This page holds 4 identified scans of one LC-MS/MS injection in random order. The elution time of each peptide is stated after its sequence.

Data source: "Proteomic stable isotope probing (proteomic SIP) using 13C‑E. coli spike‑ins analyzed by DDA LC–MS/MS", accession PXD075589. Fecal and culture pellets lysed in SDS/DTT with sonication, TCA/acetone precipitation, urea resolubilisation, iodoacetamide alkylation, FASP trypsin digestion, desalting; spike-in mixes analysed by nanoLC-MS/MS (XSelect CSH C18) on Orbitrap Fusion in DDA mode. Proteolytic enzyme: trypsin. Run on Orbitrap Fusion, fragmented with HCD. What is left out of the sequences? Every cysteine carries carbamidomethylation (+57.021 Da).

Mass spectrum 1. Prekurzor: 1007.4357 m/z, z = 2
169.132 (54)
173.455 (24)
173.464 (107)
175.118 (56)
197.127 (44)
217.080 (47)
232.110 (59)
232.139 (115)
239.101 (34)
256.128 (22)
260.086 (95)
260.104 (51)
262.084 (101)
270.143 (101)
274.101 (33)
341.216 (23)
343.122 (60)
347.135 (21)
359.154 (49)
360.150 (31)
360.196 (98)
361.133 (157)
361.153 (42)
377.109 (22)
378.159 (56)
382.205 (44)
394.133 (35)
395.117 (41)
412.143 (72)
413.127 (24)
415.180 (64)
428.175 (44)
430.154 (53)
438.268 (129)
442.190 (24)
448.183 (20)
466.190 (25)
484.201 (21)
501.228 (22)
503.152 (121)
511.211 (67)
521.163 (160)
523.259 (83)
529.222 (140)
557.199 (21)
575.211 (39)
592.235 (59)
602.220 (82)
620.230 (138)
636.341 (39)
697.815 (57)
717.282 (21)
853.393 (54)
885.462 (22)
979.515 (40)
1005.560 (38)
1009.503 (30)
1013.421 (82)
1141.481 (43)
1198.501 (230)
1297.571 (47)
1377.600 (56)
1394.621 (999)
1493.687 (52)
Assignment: SGDTCVPVGQCGCLYQGR
P(correct): 0.99
Could also be: -
Marked peaks:
y12+ 1394.621
y10+ 1198.501
b5+ 521.163
b4+ 361.133
b6+ 620.230
b5-H2O+ 503.152
y2+ 232.139
int(TC) 262.084
y3+ 360.196
b3+ 260.086
y4+ 523.259
y8+ 1013.421
b6-H2O+ 602.220
b4-H2O+ 343.122
int(CV-CO) 232.110
a6+ 592.235
y12++ 697.815
y12-NH3+ 1377.600
y1+ 175.118
int(VP-CO) 169.132
y7+ 853.393
y13+ 1493.687
int(CV) 260.104
int(DT) 217.080
y11+ 1297.571
int(PVGQ) 382.205
int(VP) 197.127
y9+ 1141.481
int(TCV) 361.153
y5+ 636.341
int(GDT) 274.101
int(DTC) 377.109
b7+ 717.282
RT: 33.3 min

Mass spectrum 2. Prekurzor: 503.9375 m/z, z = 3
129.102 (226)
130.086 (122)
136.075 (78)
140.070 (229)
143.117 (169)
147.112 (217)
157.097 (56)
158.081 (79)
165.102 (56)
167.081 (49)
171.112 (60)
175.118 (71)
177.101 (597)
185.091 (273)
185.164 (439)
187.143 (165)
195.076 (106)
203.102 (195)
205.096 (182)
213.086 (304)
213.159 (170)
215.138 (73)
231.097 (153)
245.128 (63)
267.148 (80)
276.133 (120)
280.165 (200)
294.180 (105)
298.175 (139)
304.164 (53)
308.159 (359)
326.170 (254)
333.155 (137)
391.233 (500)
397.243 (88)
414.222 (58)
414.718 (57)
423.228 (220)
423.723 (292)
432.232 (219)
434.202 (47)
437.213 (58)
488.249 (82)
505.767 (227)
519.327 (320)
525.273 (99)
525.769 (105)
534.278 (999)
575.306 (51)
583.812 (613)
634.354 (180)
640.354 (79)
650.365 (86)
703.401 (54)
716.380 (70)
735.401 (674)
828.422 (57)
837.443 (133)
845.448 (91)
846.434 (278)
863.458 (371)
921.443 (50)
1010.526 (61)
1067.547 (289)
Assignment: ETIVGFQTDKPFK
P(correct): 0.99
Could also be: -
Marked peaks:
y9++ 534.278
y6+ 735.401
y10++ 583.812
int(GF-CO) 177.101
y3+ 391.233
int(IV-CO) 185.164
y7+ 863.458
y4+ 519.327
b2-H2O+ 213.086
y7-NH3++ 423.723
y9+ 1067.547
y7-NH3+ 846.434
b3-H2O+ 326.170
y8++ 505.767
y1-H2O+ 129.102
y7-H2O++ 423.228
y7++ 432.232
y1+ 147.112
a2+ 203.102
int(GF) 205.096
y5+ 634.354
int(IV) 213.159
int(TI-CO) 187.143
b2+ 231.097
int(GFQ) 333.155
y1-NH3+ 130.086
int(FQ) 276.133
y2+ 294.180
y9-NH3++ 525.769
y9-H2O++ 525.273
y7-H2O+ 845.448
int(DKPF) 488.249
y11++ 640.354
int(TI) 215.138
int(PF) 245.128
y8+ 1010.526
int(VG) 157.097
int(VGF) 304.164
int(GFQT) 434.202
RT: 38.6 min

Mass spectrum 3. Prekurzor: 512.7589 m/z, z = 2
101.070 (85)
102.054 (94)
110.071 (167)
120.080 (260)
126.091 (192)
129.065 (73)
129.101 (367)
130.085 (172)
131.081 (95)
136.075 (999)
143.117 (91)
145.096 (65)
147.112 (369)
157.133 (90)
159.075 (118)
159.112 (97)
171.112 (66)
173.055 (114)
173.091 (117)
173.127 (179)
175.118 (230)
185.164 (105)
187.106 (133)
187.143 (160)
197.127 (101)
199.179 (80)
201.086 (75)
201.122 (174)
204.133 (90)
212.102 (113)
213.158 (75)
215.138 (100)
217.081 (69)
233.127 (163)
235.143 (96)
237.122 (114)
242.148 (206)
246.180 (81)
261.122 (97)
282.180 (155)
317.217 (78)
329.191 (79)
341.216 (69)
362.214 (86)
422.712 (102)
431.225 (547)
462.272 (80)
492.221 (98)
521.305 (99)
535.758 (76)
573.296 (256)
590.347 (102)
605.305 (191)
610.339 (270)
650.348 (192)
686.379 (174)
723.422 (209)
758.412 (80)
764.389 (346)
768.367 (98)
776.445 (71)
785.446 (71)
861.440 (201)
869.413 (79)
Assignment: YPNGFEAVK
P(correct): 0.99
Could also be: -
Marked peaks:
imm(Y) 136.075
y8++ 431.225
y1+ 147.112
y1-H2O+ 129.101
y7+ 764.389
imm(F) 120.080
y8+ 861.440
y6+ 650.348
y1-NH3+ 130.085
a2+ 233.127
y8-NH3++ 422.712
b2+ 261.122
imm(E) 102.054
y2+ 246.180
y3+ 317.217
RT: 24.4 min

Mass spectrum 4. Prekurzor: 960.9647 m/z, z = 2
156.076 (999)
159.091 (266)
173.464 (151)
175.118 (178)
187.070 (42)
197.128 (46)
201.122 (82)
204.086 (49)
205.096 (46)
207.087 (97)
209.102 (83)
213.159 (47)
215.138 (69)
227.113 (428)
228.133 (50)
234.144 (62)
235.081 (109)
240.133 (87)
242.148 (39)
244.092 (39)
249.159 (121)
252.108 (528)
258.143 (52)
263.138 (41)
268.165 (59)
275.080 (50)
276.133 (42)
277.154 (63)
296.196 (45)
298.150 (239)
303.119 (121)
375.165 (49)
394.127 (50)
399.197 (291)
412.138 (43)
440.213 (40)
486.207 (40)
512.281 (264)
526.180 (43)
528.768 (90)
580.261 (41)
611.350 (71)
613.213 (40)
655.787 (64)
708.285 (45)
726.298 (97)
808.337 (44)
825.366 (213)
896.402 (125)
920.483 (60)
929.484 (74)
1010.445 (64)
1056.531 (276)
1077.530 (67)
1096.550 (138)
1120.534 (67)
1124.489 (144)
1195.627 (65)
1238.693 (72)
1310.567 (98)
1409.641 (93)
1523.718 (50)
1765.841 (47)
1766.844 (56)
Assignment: HNCGGSLVANNWVLTAAH
P(correct): 0.99
Could also be: -
Marked peaks:
y1+ 156.076
b2+ 252.108
y2+ 227.113
y4+ 399.197
imm(W) 159.091
y5+ 512.281
y3+ 298.150
b8+ 825.366
b11+ 1124.489
y10+ 1096.550
b9+ 896.402
b2-NH3+ 235.081
b12+ 1310.567
b7+ 726.298
b13+ 1409.641
int(GSL-H2O) 240.133
y2-H2O+ 209.102
int(SL) 201.122
y6+ 611.350
int(LT) 215.138
y11+ 1195.627
b12++ 655.787
b10+ 1010.445
b17+ isotope 1766.844
int(GSL) 258.143
int(NC) 275.080
b3-H2O+ 394.127
int(LV) 213.159
b17+ 1765.841
int(LT-H2O) 197.128
b7-H2O+ 708.285
b8-NH3+ 808.337
b3+ 412.138
b5+ 526.180
b6+ 613.213
int(ANNW) 486.207
RT: 46.7 min